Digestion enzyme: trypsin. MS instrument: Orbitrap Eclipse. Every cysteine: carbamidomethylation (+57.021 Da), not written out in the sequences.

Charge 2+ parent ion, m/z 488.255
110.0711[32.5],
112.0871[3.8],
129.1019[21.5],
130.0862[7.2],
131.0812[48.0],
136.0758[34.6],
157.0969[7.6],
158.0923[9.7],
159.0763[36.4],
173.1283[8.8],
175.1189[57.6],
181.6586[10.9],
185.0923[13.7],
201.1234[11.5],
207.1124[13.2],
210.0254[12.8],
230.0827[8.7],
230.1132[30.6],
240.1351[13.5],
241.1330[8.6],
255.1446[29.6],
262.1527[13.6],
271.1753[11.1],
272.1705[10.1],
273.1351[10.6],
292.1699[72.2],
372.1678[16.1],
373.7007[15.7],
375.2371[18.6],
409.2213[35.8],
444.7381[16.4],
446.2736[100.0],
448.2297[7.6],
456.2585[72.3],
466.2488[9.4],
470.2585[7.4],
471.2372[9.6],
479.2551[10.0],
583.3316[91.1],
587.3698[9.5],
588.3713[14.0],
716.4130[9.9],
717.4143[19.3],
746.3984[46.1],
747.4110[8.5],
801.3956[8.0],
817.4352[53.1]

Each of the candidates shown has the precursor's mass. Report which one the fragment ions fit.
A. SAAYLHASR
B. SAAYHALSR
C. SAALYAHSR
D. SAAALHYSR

It is B, SAAYHALSR. Number of matched b and y ions: 12 for A, 14 for B, 10 for C and 10 for D.

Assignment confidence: 99%
Explained peaks:
  110.0711 imm(H)
  112.0871 imm(R-NH3)
  131.0812 a2+
  136.0758 imm(Y)
  158.0923 y1-NH3+
  159.0763 b2+
  173.1283 internal LS-CO
  175.1189 y1+
  201.1234 internal LS
  230.1132 b3+
  262.1527 y2+
  292.1699 y5++
  372.1678 internal AYH
  373.7007 y6++
  375.2371 y3+
  409.2213 y7++
  444.7381 y8++
  446.2736 y4+
  479.2551 p-H2O++
  583.3316 y5+
  746.3984 y6+
  801.3956 b8+
  817.4352 y7+